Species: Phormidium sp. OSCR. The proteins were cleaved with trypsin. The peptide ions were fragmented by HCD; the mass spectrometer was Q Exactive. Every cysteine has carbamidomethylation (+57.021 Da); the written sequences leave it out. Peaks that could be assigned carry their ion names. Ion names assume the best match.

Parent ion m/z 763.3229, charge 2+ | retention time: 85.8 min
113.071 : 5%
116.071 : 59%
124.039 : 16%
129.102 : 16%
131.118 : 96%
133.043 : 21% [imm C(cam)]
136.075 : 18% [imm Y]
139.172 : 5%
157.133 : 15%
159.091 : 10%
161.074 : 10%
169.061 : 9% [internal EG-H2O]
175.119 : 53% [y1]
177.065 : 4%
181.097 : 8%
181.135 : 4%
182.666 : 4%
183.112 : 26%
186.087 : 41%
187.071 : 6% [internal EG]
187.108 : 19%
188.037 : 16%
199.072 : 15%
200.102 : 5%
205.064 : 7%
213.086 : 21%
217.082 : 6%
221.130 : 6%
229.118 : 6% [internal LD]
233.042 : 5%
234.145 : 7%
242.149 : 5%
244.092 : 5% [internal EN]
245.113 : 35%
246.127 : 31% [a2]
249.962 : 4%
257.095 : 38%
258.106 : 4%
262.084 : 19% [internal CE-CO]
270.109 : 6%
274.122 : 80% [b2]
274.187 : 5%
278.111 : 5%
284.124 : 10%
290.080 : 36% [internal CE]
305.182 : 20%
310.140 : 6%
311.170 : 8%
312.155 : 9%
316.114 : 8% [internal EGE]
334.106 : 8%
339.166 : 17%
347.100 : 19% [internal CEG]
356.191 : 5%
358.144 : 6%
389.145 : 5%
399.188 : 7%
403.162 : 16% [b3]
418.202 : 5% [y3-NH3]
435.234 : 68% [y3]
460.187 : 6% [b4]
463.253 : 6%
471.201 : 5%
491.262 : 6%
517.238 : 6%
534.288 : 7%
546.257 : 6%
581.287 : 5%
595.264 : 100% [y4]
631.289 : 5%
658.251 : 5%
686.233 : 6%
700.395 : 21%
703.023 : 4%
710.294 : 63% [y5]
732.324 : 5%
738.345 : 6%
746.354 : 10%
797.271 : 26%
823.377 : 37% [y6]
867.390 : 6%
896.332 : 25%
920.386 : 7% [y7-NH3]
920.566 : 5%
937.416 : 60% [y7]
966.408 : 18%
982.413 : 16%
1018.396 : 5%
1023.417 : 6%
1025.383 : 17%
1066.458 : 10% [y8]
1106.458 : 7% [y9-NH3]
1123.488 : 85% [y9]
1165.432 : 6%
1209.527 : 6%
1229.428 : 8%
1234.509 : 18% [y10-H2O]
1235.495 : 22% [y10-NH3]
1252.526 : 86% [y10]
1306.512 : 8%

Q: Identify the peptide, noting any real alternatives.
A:
- LCEGENLDCPYR - 99%

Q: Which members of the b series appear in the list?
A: b2, b3 and b4.

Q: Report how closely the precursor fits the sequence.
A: Since the calculated m/z is 763.3241, the error works out to -1.6 ppm.

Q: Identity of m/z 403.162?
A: The signal at m/z 403.162 corresponds to b3, namely the first 3 residues (LCE), charge 1+.

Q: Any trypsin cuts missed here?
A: None were missed.